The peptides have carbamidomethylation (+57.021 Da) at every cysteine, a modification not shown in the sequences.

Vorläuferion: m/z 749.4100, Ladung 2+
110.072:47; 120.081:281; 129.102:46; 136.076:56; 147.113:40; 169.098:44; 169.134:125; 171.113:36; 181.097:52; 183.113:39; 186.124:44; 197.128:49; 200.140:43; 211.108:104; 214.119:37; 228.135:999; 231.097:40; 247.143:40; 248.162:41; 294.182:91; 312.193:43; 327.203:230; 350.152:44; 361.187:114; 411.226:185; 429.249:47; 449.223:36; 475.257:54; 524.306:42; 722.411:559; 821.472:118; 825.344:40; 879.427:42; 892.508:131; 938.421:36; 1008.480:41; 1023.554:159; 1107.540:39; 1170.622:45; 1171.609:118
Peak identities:
mz,ion
147.113,y1
248.162,y2
411.226,y3
524.306,y4
722.411,y6
821.472,y7
892.508,y8
1023.554,y9
1170.622,y10
228.135,b2
327.203,b3
129.102,y1-H2O
211.108,b2-NH3
200.140,a2
169.134,internal VP-CO
171.113,internal AV
186.124,internal NV-CO
197.128,internal VP
214.119,internal NV
247.143,internal VF
294.182,internal PTI-H2O
312.193,internal PTI
350.152,internal FMA
361.187,internal NVF
449.223,internal VFMA
475.257,internal PTIY
120.081,F immonium
136.076,Y immonium
Best hit: INVFMAVPTIYTK isolated at M+1
P(correct): 90%
PTMs: none | Calculated monoisotopic mass: 1495.8109 Da | From protein: Malonate--CoA ligase ACSF3, mitochondrial (ACSF3, Q4G176) | Location: 287-299 | Order taken from the database: I1-N2, P8-T9

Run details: The sample analysed here came from Homo sapiens. Experimental condition: material: peripheral blood mononuclear cells; treatment: inflammatory stimulation plus dexamethasone; extract: cytoplasmic proteins. For digestion, trypsin was used. The experiment used HCD for fragmentation.